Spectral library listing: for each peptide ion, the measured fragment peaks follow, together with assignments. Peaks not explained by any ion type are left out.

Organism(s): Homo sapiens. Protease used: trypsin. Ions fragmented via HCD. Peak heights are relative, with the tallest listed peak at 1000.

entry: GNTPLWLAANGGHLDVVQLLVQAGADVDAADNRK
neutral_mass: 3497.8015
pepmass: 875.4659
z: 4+
155.046 | 187 (b2-NH3)
159.093 | 150 (imm(W))
172.073 | 1000 (b2)
256.093 | 168 (b3-NH3)
273.121 | 511 (b3)
417.259 | 704 (y3)
601.798 | 275 (y12²⁺)
665.826 | 150 (y13²⁺)
666.334 | 179 (y13²⁺ isotope)
674.362 | 552 (y6)
715.363 | 169 (y14²⁺)
789.392 | 285 (y7)
888.453 | 175 (y8)
906.473 | 208 (y27³⁺)
913.959 | 166 (b18-NH3²⁺)
942.008 | 168 (y18²⁺)
944.172 | 543 (y28³⁺)
1003.488 | 242 (y9)
1006.202 | 547 (y29³⁺)
1038.552 | 156 (b10)
1076.570 | 730 (b21-NH3²⁺)
1105.589 | 203 (y21²⁺)
1131.542 | 728 (y11)
1202.583 | 582 (y12)
1313.604 | 162 (y13-NH3)
1330.640 | 507 (y13)
1429.729 | 264 (y14)
END
Probability correct: 0.99

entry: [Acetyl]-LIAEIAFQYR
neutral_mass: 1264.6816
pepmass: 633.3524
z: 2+
112.087 | 14 (imm(R-NH3))
120.082 | 95 (imm(F))
128.108 | 25 (a1)
136.076 | 29 (imm(Y))
156.103 | 31 (b1)
157.134 | 90 (internal IA-CO)
158.093 | 63 (y1-NH3)
173.093 | 37 (internal AE-CO)
175.120 | 196 (y1)
185.129 | 189 (internal IA)
191.119 | 23 (internal AF-CO)
201.088 | 246 (internal AE)
219.115 | 28 (internal AF)
241.192 | 19 (a2)
269.187 | 1000 (b2)
276.135 | 80 (internal FQ)
292.130 | 12 (internal QY)
296.162 | 17 (internal IAE-H2O)
314.172 | 283 (internal IAE)
321.157 | 103 (y2-NH3)
338.184 | 217 (y2)
340.225 | 605 (b3)
347.173 | 43 (internal AFQ)
385.210 | 21 (internal AEIA)
439.200 | 14 (internal FQY)
448.232 | 28 (y3-H2O)
449.217 | 46 (y3-NH3)
466.243 | 193 (y3)
469.268 | 382 (b4)
510.235 | 14 (internal AFQY)
582.353 | 89 (b5)
596.288 | 48 (y4-NH3)
613.312 | 669 (y4)
653.392 | 12 (b6)
667.320 | 45 (y5-NH3)
684.350 | 773 (y5)
780.410 | 24 (y6-NH3)
797.434 | 513 (y6)
908.467 | 39 (y7-H2O)
909.458 | 18 (y7-NH3)
926.477 | 320 (y7)
979.506 | 12 (y8-H2O)
997.515 | 287 (y8)
1110.600 | 14 (y9)
END
Probability correct: 0.99

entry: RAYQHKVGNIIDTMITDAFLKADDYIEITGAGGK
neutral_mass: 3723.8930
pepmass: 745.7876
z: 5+
110.072 | 227 (imm(H))
120.081 | 1000 (imm(F))
129.103 | 517 (y1-H2O)
130.087 | 97 (y1-NH3)
136.076 | 687 (imm(Y))
147.113 | 121 (y1)
187.108 | 611 (y2-NH3)
204.135 | 93 (y2)
261.157 | 329 (y3)
332.194 | 146 (y4)
389.216 | 659 (y5)
392.714 | 80 (b6²⁺)
490.264 | 845 (y6)
519.269 | 163 (b4)
584.326 | 227 (b10²⁺)
603.346 | 553 (y7)
640.868 | 150 (b11²⁺)
656.330 | 278 (b5)
698.380 | 209 (b12²⁺)
714.377 | 135 (y8-H2O)
732.391 | 656 (y8)
739.896 | 83 (b13-H2O²⁺)
748.903 | 173 (b13²⁺)
805.422 | 88 (b14-H2O²⁺)
814.428 | 235 (b14²⁺)
814.925 | 294 (b14²⁺ isotope)
845.468 | 84 (y9)
870.970 | 89 (b15²⁺)
871.465 | 144 (b15²⁺ isotope)
906.458 | 99 (b24³⁺)
921.491 | 100 (b16²⁺)
993.003 | 90 (y19²⁺)
1014.528 | 122 (b18²⁺)
1088.053 | 136 (b19²⁺)
1144.594 | 77 (b20²⁺)
END
Probability correct: 0.99

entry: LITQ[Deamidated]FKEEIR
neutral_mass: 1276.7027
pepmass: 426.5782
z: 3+
120.082 | 203 (imm(F))
158.093 | 26 (y1-NH3)
175.120 | 204 (y1)
187.145 | 80 (internal IT-CO)
197.130 | 51 (internal IT-H2O)
199.182 | 961 (a2)
203.104 | 354 (internal TQ[Deamidated]-CO)
213.088 | 33 (internal TQ[Deamidated]-H2O)
215.141 | 37 (internal IT)
227.176 | 129 (b2)
231.099 | 386 (internal TQ[Deamidated])
271.178 | 24 (y2-NH3)
276.173 | 140 (internal FK)
288.205 | 428 (y2)
329.184 | 36 (y5-NH3²⁺)
337.697 | 127 (y5²⁺)
378.167 | 47 (internal TQ[Deamidated]F)
411.232 | 525 (y6²⁺)
417.249 | 160 (y3)
466.749 | 217 (y7-H2O²⁺)
475.755 | 63 (y7²⁺)
517.275 | 103 (y8-H2O²⁺)
526.278 | 1000 (y8²⁺)
534.262 | 14 (internal Q[Deamidated]FKE)
546.292 | 646 (y4)
573.816 | 84 (y9-H2O²⁺)
582.820 | 235 (y9²⁺)
657.358 | 15 (y5-NH3)
674.388 | 520 (y5)
804.434 | 43 (y6-NH3)
821.456 | 810 (y6)
932.494 | 27 (y7-H2O)
950.500 | 174 (y7)
END
Probability correct: 0.99